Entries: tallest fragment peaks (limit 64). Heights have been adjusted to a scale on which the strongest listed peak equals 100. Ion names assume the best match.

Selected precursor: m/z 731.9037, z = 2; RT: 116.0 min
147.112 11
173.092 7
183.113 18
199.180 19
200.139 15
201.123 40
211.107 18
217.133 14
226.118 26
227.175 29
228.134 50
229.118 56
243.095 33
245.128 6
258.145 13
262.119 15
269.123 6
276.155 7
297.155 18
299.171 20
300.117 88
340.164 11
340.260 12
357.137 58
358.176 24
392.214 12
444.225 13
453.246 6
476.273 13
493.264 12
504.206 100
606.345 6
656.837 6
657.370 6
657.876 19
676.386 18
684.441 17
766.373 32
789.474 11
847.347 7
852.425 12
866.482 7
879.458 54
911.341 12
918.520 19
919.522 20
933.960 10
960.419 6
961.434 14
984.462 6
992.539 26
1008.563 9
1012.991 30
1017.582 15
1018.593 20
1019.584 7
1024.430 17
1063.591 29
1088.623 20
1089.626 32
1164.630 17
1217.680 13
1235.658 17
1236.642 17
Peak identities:
y(1)	147.112
y(4)	392.214
y(5)	493.264
y(6)	606.345
y(7)	766.373
y(8)	879.458
y(9)	992.539
y(10)	1063.591
y(11)	1164.630
y(12)	1235.658
b(2)	228.134
b(3)	299.171
b(2)-NH3	211.107
b(5)-H2O	453.246
a(2)	200.139
Top candidate: LNATAIIC(+57.02)LTTSGK (prob. 0.99)
Precursor error: +4.6 ppm
Intensity explained: 25%
Backbone bonds with an ion: 10 of 13
Observed mass: 1461.793 Da
Order taken from the database: L1-N2, T11-G13

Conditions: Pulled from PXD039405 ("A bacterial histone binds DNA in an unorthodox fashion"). Recorded for this sample: organism: Bdellovibrio bacteriovorus; material: cells; extract: whole cell extract; method: Q Exactive, HCD, 120 min gradient. Proteins were digested with trypsin. Spectra were acquired by HCD fragmentation.